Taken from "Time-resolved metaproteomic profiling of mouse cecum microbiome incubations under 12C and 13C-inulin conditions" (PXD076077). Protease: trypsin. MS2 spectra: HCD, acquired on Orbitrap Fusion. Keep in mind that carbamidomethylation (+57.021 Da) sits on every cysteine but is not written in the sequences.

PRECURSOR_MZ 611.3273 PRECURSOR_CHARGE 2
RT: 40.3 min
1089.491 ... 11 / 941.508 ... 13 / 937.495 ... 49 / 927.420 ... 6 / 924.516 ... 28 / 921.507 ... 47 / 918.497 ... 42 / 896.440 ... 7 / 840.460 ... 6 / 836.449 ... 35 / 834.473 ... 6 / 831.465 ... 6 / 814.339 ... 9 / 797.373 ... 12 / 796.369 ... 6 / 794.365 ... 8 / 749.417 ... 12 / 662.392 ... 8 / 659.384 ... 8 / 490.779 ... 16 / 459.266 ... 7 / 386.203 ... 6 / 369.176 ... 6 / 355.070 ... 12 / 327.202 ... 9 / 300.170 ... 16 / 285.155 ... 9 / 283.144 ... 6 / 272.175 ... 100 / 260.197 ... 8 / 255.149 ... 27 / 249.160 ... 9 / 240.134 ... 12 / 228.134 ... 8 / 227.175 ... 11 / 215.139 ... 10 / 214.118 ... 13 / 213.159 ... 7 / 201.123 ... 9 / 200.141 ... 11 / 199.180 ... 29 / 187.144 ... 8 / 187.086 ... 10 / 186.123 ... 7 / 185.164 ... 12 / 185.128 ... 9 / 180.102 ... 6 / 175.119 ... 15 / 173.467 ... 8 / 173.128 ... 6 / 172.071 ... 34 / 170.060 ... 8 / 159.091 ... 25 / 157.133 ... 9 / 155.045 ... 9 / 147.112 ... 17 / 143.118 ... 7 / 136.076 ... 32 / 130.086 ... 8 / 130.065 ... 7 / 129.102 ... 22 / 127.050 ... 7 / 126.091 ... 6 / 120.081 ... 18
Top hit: GNITSFNEVIK
Match confidence: 0.99
Mods: none; Calculated monoisotopic mass: 1220.6401 Da; Intensity explained: 24%; Bonds covered: 6 of 10; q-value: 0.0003; Neutral mass: 1220.640 Da
Matched peaks:
- imm. F, 120.081
- y1-H2O, 129.102
- y1-NH3, 130.086
- y1, 147.112
- b2-NH3, 155.045
- b2, 172.071
- y2, 260.197
- b3, 285.155
- b4-NH3, 369.176
- b4, 386.203
- y6, 749.417
- y7, 836.449
- y8, 937.495